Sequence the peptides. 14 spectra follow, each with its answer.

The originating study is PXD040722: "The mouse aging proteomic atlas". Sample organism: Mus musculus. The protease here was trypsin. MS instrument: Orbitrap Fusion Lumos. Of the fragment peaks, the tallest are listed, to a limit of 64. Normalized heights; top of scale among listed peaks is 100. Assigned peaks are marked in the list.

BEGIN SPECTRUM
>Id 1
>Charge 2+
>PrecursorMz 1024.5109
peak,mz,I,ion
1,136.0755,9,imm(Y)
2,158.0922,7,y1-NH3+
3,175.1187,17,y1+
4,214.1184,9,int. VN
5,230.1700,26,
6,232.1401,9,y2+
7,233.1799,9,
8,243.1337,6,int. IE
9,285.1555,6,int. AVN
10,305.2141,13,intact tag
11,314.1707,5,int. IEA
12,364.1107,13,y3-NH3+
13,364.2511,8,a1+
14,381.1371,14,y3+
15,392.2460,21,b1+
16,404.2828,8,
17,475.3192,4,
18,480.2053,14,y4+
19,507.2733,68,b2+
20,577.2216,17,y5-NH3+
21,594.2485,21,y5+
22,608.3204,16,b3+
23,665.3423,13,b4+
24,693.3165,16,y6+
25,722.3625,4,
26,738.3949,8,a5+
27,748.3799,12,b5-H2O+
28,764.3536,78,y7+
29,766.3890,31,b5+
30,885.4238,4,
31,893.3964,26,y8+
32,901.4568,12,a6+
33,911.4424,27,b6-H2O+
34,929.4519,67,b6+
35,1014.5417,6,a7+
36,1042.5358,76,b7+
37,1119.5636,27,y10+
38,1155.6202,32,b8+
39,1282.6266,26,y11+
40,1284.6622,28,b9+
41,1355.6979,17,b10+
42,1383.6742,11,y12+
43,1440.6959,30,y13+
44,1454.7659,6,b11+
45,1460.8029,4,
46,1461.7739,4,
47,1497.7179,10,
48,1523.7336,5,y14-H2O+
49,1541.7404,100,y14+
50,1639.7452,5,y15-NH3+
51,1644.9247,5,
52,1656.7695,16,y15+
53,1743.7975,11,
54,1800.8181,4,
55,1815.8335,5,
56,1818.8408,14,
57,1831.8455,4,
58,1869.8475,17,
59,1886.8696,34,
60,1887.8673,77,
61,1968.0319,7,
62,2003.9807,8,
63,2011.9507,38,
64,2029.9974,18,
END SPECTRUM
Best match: [+304.2071]-SDTGTYIIEAVNVC[+45.9877]GR (prob. 90%)

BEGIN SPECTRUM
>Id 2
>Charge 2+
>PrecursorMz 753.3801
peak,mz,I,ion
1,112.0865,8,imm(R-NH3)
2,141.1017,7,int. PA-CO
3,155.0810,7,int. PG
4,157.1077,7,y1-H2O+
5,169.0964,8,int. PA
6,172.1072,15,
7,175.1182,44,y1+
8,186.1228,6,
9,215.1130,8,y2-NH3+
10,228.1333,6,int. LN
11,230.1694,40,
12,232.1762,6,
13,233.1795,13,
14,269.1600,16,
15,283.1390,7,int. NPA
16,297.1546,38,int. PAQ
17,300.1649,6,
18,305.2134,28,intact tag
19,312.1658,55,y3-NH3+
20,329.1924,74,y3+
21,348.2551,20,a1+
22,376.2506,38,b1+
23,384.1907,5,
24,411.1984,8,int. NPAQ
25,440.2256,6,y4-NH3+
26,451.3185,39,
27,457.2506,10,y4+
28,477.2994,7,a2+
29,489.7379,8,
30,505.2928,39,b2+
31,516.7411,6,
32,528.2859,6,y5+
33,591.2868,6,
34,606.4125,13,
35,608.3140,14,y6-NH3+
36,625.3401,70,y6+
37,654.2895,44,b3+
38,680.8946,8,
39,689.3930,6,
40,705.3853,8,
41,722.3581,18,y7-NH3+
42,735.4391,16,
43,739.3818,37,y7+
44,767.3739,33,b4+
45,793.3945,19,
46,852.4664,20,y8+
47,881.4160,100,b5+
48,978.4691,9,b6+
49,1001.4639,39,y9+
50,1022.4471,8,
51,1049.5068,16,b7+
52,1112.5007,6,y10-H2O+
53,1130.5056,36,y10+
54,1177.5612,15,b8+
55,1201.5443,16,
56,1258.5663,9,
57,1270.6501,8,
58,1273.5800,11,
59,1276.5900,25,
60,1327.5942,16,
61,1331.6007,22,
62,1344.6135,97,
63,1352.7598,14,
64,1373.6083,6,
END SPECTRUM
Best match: [+304.2071]-AEC[+45.9877]LNPAQPGR (prob. 90%)

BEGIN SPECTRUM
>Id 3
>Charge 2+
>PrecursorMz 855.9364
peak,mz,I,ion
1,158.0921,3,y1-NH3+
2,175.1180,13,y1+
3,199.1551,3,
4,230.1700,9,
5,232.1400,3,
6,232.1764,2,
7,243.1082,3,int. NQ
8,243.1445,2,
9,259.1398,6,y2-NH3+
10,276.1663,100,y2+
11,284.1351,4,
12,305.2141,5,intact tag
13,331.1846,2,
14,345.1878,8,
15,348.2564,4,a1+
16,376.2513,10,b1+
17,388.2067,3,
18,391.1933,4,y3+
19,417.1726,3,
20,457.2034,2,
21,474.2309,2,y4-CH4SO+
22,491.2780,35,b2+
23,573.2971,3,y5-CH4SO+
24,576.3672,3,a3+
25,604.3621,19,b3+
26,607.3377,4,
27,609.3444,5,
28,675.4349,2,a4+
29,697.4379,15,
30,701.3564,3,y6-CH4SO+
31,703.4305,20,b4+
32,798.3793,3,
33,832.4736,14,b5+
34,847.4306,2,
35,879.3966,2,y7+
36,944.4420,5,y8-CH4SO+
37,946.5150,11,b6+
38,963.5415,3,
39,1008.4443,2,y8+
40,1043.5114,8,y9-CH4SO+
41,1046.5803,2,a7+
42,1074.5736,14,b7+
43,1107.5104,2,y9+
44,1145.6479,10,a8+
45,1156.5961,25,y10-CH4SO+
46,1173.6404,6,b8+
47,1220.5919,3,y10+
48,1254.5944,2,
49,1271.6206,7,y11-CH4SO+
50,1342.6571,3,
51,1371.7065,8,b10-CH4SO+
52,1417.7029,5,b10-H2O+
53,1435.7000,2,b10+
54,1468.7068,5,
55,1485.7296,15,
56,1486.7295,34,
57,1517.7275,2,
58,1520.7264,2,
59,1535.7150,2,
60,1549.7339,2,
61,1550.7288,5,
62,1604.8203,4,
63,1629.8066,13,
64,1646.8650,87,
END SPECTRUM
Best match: [+304.2071]-ADIVENQVM[+15.9949]DTR (prob. 99%)
Formula: C64[13C]7H120N18[15N]2O26S
Precursor mass error: +0.2 ppm
Share of listed intensity explained: 59%
Order not fixed by the main ion series: none

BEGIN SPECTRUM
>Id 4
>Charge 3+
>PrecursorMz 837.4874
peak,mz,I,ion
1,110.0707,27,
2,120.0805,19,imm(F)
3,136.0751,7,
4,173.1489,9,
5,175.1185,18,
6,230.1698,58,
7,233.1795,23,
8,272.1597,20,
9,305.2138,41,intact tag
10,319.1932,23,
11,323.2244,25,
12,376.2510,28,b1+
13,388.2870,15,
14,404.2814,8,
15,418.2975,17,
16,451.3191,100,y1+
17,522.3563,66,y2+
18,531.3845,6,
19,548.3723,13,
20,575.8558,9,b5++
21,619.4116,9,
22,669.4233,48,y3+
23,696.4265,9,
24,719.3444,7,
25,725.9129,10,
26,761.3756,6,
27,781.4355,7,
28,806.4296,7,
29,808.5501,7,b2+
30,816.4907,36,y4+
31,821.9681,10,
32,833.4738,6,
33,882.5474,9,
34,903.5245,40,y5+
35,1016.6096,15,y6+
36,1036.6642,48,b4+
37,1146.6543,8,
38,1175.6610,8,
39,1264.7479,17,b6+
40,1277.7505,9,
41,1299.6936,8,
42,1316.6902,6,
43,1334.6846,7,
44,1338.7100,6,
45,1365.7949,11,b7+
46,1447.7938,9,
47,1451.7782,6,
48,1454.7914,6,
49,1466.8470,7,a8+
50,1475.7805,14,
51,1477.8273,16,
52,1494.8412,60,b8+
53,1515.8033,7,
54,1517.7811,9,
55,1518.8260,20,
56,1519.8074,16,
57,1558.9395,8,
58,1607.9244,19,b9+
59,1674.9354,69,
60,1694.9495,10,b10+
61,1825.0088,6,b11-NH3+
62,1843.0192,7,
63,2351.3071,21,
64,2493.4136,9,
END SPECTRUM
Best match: [+304.2071]-AK[+304.2071]LDNNTELSFFAK[+304.2071] (prob. 99%)
Formula: C96[13C]21H187N21[15N]6O32
Precursor mass error: +1.7 ppm
Share of listed intensity explained: 49%
Order not fixed by the main ion series: L3-D4

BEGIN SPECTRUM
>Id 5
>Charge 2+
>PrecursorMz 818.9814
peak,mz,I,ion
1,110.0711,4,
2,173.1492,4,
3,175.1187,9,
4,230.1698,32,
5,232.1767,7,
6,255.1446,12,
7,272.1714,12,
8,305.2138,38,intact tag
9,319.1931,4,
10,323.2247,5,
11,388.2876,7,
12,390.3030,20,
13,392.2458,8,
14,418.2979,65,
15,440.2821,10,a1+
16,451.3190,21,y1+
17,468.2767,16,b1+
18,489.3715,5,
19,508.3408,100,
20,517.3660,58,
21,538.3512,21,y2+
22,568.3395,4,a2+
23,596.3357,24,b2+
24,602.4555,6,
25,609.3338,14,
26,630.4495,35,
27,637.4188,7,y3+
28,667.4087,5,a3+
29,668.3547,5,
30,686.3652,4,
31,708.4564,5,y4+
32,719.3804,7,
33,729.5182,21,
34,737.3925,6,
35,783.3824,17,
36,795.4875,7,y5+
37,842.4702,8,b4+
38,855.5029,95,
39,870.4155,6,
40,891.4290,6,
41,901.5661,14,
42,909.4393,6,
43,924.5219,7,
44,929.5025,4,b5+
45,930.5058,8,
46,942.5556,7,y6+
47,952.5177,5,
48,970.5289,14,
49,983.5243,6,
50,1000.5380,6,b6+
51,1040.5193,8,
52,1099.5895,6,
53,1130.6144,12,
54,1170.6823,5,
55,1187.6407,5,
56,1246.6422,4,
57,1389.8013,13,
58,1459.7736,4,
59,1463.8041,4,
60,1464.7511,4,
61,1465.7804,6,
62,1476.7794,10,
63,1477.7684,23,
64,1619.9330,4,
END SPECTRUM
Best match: [+304.2071]-YQVFSAVSK[+304.2071] (prob. 99%)
Formula: C64[13C]14H123N13[15N]4O20
Precursor mass error: +0.1 ppm
Share of listed intensity explained: 20%
Order not fixed by the main ion series: none

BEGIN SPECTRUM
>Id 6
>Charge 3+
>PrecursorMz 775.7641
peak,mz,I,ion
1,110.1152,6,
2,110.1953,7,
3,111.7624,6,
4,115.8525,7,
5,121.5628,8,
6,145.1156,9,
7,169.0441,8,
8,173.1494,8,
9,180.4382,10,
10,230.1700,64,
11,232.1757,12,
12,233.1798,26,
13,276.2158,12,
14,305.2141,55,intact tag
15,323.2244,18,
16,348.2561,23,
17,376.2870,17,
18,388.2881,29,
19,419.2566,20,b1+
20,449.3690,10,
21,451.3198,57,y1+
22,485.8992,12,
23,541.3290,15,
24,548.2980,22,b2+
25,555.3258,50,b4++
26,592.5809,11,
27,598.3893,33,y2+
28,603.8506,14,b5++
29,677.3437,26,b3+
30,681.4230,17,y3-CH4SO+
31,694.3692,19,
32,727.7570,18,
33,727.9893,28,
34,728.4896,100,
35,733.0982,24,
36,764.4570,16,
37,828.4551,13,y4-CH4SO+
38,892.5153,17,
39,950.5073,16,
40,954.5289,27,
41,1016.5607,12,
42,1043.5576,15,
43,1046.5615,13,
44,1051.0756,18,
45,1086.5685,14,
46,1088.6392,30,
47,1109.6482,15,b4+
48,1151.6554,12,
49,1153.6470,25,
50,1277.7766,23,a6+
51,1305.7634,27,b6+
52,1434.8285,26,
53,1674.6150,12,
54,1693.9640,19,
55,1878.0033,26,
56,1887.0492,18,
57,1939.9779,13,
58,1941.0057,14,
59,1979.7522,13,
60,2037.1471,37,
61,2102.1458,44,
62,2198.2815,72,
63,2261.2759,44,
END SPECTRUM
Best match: [+304.2071]-NEEK[+304.2071]PVQM[+15.9949]M[+15.9949]FK[+304.2071] (prob. 99%)
Formula: C84[13C]21H172N18[15N]6O29S2
Precursor mass error: +0.6 ppm
Share of listed intensity explained: 26%
Order not fixed by the main ion series: Q7-M9

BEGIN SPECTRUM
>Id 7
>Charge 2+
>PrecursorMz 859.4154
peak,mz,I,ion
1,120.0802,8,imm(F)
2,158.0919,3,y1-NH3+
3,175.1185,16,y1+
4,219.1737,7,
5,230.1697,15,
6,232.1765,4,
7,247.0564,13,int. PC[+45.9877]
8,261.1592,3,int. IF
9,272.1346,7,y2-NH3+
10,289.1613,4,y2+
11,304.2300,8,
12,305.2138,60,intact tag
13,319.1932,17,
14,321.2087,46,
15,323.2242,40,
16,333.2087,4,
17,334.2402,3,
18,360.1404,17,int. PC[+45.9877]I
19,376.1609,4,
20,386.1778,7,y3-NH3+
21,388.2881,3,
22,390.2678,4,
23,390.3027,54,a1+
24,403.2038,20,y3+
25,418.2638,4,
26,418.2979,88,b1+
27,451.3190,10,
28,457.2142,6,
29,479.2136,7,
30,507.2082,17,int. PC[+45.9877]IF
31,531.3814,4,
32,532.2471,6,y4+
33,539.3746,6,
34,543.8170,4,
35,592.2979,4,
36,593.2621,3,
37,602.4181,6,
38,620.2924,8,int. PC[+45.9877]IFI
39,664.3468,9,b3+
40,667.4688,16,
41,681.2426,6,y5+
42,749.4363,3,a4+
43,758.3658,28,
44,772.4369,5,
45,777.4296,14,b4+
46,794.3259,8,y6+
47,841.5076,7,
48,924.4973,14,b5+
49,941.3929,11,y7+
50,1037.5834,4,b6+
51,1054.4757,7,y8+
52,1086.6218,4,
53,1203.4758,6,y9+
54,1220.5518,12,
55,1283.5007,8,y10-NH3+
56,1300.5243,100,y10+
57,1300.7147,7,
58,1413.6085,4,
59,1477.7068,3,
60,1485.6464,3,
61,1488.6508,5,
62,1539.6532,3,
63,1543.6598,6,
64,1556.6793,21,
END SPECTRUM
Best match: [+304.2071]-LPC[+45.9877]IFIC[+45.9877]ENNR (prob. 90%)

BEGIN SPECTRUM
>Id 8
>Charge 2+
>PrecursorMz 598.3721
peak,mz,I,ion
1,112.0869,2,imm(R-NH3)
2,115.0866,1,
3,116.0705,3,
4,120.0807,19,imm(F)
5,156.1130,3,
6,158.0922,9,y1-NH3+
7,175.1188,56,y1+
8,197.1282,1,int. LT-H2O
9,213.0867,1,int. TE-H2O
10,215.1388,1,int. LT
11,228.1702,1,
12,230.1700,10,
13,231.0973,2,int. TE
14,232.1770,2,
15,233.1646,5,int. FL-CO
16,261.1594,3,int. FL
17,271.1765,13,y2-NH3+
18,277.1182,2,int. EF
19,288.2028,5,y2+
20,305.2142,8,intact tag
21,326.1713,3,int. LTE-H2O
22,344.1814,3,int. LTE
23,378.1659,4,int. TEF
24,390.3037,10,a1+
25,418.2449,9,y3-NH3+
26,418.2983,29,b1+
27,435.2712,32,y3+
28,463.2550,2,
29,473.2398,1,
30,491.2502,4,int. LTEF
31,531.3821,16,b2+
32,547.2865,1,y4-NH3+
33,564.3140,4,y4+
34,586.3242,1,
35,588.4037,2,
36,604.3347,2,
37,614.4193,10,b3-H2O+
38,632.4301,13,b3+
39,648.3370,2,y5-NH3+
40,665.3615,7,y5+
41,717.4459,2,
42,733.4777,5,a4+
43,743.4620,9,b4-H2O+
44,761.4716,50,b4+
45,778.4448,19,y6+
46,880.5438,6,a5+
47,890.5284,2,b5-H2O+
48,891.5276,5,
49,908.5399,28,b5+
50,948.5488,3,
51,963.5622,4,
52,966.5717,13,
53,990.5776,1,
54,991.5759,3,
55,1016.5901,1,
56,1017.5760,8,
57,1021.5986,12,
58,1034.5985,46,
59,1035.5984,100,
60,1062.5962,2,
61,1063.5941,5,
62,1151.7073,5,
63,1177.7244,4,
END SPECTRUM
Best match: [+304.2071]-ILTEFLR (prob. 99%)
Formula: C50[13C]7H95N11[15N]2O14
Precursor mass error: -0.0 ppm
Share of listed intensity explained: 62%
Order not fixed by the main ion series: none

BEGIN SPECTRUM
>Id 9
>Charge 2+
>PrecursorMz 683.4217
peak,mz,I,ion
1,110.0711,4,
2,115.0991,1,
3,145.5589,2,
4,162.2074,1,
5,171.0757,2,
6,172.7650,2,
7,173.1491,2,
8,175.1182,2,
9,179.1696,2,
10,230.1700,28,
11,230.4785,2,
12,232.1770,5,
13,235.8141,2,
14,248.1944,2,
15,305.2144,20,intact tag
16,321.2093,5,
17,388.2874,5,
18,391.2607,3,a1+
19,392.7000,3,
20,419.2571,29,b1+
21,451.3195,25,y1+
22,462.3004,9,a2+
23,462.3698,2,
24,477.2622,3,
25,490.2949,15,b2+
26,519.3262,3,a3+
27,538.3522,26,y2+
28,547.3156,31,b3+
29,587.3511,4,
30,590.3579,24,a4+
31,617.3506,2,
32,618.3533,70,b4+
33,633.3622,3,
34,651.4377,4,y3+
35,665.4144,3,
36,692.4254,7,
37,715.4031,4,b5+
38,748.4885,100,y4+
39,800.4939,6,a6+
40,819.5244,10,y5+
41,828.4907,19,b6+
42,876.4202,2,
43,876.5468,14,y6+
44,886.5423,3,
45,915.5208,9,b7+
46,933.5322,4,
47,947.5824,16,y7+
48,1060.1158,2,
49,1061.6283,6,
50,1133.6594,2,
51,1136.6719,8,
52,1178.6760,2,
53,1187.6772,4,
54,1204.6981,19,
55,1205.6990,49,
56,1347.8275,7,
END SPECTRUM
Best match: [+304.2071]-NAGAPLSK[+304.2071] (prob. 99%)
Formula: C48[13C]14H106N12[15N]4O17
Precursor mass error: +1.1 ppm
Share of listed intensity explained: 68%
Order not fixed by the main ion series: none

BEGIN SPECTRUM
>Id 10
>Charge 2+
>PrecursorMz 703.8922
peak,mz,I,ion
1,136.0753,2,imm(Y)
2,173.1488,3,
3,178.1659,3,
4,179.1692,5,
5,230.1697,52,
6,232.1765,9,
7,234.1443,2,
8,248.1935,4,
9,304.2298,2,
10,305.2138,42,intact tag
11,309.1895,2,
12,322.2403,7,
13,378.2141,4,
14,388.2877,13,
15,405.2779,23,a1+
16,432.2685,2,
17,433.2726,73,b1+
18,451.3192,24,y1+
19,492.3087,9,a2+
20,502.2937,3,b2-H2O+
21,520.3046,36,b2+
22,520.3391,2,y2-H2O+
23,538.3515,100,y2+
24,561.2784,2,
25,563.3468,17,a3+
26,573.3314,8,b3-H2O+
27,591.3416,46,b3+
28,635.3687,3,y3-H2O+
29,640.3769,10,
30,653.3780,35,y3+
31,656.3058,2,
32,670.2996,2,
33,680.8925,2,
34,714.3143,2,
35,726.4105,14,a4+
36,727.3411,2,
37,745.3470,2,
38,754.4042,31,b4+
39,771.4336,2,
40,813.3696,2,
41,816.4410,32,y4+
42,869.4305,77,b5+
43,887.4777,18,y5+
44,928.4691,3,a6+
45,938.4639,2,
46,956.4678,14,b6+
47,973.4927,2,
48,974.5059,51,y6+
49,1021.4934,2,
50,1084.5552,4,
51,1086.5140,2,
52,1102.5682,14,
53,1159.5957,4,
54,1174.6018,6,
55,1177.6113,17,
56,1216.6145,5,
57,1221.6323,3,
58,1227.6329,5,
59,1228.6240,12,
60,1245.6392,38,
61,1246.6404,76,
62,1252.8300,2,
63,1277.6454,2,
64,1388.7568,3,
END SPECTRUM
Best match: [+304.2071]-QSAYDSK[+304.2071] (prob. 99%)
Formula: C49[13C]14H101N11[15N]4O20
Precursor mass error: +0.0 ppm
Share of listed intensity explained: 66%
Order not fixed by the main ion series: none

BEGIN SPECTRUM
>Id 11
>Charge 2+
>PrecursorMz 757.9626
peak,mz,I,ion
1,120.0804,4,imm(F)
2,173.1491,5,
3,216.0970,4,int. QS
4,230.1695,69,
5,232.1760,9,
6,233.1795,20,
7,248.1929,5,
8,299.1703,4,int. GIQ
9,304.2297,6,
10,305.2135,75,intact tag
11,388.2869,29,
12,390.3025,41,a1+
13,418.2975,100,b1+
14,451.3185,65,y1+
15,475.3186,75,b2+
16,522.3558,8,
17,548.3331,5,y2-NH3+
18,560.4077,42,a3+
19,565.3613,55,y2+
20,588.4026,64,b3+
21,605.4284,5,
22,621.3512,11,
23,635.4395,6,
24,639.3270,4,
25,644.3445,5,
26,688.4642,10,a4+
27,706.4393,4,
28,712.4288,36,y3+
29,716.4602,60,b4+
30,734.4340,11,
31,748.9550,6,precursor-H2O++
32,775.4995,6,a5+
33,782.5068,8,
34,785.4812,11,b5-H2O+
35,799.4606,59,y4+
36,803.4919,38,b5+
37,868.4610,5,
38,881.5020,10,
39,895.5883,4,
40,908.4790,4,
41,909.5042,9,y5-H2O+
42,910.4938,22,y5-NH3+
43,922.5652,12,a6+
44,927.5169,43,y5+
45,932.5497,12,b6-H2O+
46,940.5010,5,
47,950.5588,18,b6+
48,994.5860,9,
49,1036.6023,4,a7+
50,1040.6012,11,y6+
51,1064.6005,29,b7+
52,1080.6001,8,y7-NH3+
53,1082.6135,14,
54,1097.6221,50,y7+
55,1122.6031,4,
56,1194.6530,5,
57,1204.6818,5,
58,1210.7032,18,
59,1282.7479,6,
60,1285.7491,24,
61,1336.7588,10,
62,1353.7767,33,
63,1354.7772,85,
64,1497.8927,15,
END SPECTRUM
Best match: [+304.2071]-LGIQSFNK[+304.2071] (prob. 99%)
Formula: C57[13C]14H117N13[15N]4O18
Precursor mass error: -0.5 ppm
Share of listed intensity explained: 68%
Order not fixed by the main ion series: none

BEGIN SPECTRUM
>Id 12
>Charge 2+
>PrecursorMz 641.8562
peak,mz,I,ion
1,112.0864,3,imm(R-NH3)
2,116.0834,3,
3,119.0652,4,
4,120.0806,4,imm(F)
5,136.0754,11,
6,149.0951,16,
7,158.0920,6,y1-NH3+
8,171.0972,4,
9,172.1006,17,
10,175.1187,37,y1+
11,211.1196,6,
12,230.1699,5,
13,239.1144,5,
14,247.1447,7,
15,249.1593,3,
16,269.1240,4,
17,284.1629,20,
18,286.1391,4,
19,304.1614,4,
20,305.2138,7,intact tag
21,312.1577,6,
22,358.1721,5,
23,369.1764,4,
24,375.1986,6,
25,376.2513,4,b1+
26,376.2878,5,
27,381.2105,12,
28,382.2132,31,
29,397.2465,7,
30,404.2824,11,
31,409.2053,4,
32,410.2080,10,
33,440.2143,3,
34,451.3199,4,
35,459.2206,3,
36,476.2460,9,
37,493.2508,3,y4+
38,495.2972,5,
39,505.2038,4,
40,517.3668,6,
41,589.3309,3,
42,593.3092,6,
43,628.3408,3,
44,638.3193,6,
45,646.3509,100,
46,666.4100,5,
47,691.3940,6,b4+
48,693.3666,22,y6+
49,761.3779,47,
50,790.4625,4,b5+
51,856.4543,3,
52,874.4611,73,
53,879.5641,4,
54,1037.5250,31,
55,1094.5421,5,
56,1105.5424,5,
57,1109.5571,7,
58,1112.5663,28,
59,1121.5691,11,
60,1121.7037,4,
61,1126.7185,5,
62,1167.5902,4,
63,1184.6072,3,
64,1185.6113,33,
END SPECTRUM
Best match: [+304.2071]-AVDTVFNGR (prob. 90%)
Formula: C50[13C]7H92N14[15N]2O17
Precursor mass error: -1.8 ppm
Share of listed intensity explained: 13%
Order not fixed by the main ion series: V2-D3, F6-G8

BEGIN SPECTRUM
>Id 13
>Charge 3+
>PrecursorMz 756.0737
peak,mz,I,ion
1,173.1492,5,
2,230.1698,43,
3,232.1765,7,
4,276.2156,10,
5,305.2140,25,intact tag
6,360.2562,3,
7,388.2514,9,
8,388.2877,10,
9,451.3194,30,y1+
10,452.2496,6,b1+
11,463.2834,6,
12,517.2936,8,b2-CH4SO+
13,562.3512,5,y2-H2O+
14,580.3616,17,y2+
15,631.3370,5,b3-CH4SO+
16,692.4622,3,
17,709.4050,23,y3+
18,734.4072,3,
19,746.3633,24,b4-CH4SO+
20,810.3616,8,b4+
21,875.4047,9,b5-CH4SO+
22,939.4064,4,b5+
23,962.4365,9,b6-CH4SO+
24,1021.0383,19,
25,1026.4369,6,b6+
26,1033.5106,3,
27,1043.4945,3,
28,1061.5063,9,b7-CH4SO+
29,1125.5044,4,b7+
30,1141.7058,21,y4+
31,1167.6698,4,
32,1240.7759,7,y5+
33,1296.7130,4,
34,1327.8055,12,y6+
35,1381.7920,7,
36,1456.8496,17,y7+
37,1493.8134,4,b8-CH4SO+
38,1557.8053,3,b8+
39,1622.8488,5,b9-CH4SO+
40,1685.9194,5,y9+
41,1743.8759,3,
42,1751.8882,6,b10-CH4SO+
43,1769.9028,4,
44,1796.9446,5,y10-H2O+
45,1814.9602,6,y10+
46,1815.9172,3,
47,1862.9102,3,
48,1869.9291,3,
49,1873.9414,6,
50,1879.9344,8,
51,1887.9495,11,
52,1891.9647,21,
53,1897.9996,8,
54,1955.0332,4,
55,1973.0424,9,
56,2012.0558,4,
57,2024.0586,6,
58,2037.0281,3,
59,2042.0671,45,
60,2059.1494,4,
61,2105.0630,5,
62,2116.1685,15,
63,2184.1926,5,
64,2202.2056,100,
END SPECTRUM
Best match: [+304.2071]-M[+15.9949]ENDESVK[+304.2071]EEK[+304.2071] (prob. 99%)
Formula: C77[13C]21H163N17[15N]6O34S
Precursor mass error: +0.6 ppm
Share of listed intensity explained: 41%
Order not fixed by the main ion series: N3-D4

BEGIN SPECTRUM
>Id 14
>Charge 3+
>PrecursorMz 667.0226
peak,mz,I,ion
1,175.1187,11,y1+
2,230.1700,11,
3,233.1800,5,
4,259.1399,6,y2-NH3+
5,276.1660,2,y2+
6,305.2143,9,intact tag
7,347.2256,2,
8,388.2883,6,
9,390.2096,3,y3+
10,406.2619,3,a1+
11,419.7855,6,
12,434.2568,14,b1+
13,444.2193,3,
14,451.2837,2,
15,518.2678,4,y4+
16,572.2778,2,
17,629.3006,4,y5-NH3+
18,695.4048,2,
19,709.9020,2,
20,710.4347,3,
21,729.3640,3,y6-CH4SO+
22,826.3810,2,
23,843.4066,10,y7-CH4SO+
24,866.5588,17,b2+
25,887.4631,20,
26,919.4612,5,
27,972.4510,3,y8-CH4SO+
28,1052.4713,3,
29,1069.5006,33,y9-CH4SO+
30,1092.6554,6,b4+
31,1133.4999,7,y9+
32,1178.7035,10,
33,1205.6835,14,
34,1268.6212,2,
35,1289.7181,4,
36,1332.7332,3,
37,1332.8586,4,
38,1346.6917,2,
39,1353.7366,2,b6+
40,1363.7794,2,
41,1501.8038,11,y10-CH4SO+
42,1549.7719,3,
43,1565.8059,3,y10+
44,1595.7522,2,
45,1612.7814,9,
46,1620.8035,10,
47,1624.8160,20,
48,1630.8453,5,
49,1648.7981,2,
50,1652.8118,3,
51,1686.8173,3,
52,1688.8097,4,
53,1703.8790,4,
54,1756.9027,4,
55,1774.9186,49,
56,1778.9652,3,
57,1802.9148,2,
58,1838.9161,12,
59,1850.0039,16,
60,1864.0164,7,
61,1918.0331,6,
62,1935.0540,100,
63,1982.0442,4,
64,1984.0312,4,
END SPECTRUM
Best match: [+304.2071]-EK[+304.2071]PENM[+15.9949]QQNTR (prob. 99%)
Formula: C70[13C]14H141N21[15N]4O28S
Precursor mass error: +0.5 ppm
Share of listed intensity explained: 28%
Order not fixed by the main ion series: P3-E4, N5-M6